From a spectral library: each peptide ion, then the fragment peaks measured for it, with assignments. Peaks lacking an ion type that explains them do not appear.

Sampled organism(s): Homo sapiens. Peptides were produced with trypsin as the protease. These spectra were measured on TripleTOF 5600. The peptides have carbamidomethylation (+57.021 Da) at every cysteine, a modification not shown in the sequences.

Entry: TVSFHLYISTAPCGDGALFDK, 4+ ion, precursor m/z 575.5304
201.120	239	b2
262.135	334	y2
409.206	344	y3
447.225	268	int ALFD
522.303	268	y4
540.253	999	y10^2
650.358	487	y6
685.362	448	b6
747.369	266	y7-H2O
765.382	397	y7
822.412	635	y8
848.441	453	b7
961.508	277	b8
1048.553	187	b9
1079.503	570	y10
ID confidence: very strong, 99%

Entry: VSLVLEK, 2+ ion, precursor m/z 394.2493
84.081	66	immonium K-NH3
86.095	152	immonium L/I
147.111	54	y1
159.111	166	a2
187.107	132	b2
215.142	52	int LE-CO
243.139	67	int LE
258.147	152	y2-H2O
276.160	145	y2
282.183	98	b3-H2O
300.195	125	b3
385.241	85	precursor-H2O^2
389.242	218	y3
488.313	220	y4
601.400	597	y5
670.417	61	y6-H2O
688.433	999	y6
ID confidence: very strong, 99%